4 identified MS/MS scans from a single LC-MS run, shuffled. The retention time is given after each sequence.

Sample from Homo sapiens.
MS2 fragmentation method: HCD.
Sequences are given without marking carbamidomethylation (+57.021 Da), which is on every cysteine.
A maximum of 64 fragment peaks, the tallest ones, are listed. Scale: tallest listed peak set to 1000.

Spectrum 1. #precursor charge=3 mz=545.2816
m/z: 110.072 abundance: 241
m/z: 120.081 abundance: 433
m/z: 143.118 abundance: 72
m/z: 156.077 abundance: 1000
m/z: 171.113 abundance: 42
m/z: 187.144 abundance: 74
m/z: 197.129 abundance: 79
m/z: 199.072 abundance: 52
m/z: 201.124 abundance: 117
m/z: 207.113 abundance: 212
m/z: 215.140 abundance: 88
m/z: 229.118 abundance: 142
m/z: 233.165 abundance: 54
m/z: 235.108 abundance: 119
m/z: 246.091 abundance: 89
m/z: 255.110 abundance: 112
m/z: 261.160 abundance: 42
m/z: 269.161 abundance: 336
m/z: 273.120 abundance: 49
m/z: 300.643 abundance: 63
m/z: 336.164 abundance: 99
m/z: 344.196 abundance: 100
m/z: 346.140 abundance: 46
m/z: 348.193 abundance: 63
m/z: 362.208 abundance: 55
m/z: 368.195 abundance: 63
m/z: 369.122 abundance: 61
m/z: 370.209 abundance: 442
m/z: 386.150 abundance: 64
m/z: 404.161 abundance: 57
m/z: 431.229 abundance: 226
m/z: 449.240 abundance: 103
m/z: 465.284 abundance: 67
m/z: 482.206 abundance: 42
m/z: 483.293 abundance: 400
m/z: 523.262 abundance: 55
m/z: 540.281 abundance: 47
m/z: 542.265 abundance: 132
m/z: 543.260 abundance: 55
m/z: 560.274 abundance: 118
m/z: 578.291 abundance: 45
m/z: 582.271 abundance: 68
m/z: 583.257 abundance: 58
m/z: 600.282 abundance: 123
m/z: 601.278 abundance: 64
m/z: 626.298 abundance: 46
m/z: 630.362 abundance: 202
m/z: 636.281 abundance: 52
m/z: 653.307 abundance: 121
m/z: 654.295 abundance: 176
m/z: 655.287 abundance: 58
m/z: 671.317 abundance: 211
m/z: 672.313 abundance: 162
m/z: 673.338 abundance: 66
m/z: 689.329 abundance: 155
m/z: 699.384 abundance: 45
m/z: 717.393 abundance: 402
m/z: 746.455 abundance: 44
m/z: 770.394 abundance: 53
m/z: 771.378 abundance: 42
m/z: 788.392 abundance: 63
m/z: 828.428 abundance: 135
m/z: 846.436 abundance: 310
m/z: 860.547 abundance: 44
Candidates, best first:
1) MNGTLTAVESFLTIH | very high
Assigned peaks: 110.072 -> imm H | 120.081 -> imm F | 143.118 -> int. AV-CO | 156.077 -> y1 | 171.113 -> int. AV | 187.144 -> int. TL-CO | 197.129 -> int. TL-H2O | 201.124 -> int. VE-CO | 207.113 -> int. SF-CO | 215.140 -> int. TL | 229.118 -> int. VE | 233.165 -> int. FL-CO | 235.108 -> int. SF | 246.091 -> b2 | 255.110 -> int. NGT-H2O | 261.160 -> int. FL | 269.161 -> y2 | 273.120 -> int. NGT | 344.196 -> int. FLT-H2O | 348.193 -> int. SFL | 362.208 -> int. FLT | 370.209 -> y3 | 386.150 -> b4-H2O | 404.161 -> b4 | 449.240 -> int. SFLT | 465.284 -> y4-H2O | 483.293 -> y4 | 600.282 -> b6-H2O | 630.362 -> y5 | 671.317 -> b7-H2O | 689.329 -> b7 | 699.384 -> y6-H2O | 717.393 -> y6 | 770.394 -> b8-H2O | 771.378 -> b8-NH3 | 788.392 -> b8 | 828.428 -> y7-H2O | 846.436 -> y7
Retention time: 58.5 min

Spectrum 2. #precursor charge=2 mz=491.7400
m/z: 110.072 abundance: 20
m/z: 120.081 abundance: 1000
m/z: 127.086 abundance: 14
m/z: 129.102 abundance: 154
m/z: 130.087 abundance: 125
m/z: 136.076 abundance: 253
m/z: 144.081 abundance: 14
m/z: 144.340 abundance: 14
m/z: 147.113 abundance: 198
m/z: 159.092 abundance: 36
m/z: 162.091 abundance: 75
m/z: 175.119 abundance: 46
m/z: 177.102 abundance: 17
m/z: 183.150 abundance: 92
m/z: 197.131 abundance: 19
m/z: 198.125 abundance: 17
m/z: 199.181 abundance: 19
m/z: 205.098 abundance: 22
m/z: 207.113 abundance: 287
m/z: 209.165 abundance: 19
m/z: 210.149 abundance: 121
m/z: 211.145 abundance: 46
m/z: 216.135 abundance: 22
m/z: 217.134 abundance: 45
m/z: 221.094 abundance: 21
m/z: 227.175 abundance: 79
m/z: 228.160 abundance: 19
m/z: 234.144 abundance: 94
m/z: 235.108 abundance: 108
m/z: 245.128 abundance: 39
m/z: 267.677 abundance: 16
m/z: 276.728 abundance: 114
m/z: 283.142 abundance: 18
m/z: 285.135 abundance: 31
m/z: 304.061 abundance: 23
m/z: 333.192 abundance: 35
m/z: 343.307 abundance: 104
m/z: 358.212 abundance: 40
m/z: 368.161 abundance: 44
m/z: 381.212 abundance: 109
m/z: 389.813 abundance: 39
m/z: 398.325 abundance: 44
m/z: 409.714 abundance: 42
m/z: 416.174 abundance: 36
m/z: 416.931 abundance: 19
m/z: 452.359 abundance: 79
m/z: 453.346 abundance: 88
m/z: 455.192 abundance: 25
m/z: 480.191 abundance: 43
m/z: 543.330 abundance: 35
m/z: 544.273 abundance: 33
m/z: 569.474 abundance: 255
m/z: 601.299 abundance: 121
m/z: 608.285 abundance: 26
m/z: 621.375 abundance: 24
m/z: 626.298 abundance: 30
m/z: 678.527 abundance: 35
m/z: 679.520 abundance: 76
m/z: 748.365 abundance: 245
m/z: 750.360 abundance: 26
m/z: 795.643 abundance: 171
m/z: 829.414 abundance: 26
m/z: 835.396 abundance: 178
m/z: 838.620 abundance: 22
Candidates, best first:
1) FSFGYFSK | very high
Assigned peaks: 120.081 -> imm F | 129.102 -> y1-H2O | 130.087 -> y1-NH3 | 136.076 -> imm Y | 147.113 -> y1 | 177.102 -> int. FG-CO | 205.098 -> int. FG | 207.113 -> a2 | 216.135 -> y2-H2O | 234.144 -> y2 | 235.108 -> b2 | 368.161 -> int. FGY | 381.212 -> y3 | 455.192 -> int. SFGY | 544.273 -> y4 | 601.299 -> y5 | 748.365 -> y6 | 835.396 -> y7
Retention time: 47.3 min

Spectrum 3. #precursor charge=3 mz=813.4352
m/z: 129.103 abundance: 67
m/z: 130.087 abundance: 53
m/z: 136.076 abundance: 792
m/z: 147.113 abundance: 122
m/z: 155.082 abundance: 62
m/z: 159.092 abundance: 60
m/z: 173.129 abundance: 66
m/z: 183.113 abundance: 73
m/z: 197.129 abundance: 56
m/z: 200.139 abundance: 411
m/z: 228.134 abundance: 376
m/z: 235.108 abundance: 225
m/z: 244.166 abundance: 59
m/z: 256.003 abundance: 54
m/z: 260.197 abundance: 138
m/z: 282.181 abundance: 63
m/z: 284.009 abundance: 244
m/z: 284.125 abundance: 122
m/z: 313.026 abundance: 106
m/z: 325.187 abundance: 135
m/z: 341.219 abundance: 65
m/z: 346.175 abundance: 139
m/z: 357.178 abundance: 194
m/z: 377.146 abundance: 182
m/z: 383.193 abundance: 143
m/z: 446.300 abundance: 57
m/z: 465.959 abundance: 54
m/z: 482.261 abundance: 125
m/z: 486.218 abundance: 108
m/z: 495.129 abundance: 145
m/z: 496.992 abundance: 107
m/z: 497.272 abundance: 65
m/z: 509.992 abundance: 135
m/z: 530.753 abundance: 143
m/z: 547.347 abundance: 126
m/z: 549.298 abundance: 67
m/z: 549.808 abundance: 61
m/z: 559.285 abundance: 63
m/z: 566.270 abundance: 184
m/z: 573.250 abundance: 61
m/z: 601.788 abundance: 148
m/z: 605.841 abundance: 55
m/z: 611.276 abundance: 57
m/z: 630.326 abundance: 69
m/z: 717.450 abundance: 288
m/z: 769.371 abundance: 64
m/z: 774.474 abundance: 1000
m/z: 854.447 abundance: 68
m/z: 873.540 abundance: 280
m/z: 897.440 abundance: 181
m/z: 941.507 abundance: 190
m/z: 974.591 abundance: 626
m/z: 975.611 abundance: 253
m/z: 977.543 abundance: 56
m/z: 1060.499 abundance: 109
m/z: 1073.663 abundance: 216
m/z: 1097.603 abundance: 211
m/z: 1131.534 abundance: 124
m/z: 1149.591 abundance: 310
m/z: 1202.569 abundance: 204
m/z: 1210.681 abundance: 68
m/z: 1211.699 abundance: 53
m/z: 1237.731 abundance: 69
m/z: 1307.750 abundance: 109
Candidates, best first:
1) NLEESPVQYAAYVTVGGITSVIK | very high
Assigned peaks: 129.103 -> y1-H2O | 130.087 -> y1-NH3 | 136.076 -> imm Y | 147.113 -> y1 | 197.129 -> int. PV | 200.139 -> a2 | 228.134 -> b2 | 235.108 -> int. YA | 260.197 -> y2 | 325.187 -> int. PVQ | 357.178 -> b3 | 446.300 -> y4 | 486.218 -> b4 | 547.347 -> y5 | 559.285 -> int. PVQYA | 573.250 -> b5 | 630.326 -> int. PVQYAA | 717.450 -> y7 | 769.371 -> b7 | 774.474 -> y8 | 873.540 -> y9 | 897.440 -> b8 | 974.591 -> y10 | 1060.499 -> b9 | 1073.663 -> y11 | 1131.534 -> b10 | 1202.569 -> b11 | 1307.750 -> y13
Retention time: 58.7 min

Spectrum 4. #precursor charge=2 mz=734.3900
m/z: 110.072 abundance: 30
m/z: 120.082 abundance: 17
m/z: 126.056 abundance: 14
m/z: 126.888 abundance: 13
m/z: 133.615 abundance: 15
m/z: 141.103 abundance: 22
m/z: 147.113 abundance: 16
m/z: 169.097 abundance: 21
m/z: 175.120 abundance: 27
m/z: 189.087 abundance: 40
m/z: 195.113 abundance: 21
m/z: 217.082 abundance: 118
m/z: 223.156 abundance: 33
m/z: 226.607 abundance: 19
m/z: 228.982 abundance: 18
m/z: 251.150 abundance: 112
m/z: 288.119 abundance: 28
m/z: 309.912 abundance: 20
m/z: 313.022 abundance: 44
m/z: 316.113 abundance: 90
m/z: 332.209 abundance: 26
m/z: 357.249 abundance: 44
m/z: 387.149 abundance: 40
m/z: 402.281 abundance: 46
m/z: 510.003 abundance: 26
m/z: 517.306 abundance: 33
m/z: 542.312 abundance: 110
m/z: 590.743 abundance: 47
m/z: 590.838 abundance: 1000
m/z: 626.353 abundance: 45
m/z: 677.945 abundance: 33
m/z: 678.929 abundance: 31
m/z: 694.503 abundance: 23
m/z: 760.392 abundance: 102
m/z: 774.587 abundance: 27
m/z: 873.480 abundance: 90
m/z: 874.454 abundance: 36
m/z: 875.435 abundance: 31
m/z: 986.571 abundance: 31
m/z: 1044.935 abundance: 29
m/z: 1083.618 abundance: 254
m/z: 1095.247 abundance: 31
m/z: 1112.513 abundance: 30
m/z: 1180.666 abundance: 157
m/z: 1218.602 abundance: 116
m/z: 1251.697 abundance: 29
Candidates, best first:
1) SEAPPLINEDVKR | high
Assigned peaks: 141.103 -> int. AP-CO | 169.097 -> int. AP | 175.120 -> y1 | 189.087 -> a2 | 195.113 -> int. PP | 217.082 -> b2 | 288.119 -> b3 | 402.281 -> y3 | 517.306 -> y4 | 542.312 -> y9++ | 590.838 -> y10++ | 626.353 -> y11++ | 760.392 -> y6 | 873.480 -> y7 | 986.571 -> y8 | 1083.618 -> y9 | 1180.666 -> y10 | 1251.697 -> y11
Retention time: 34.3 min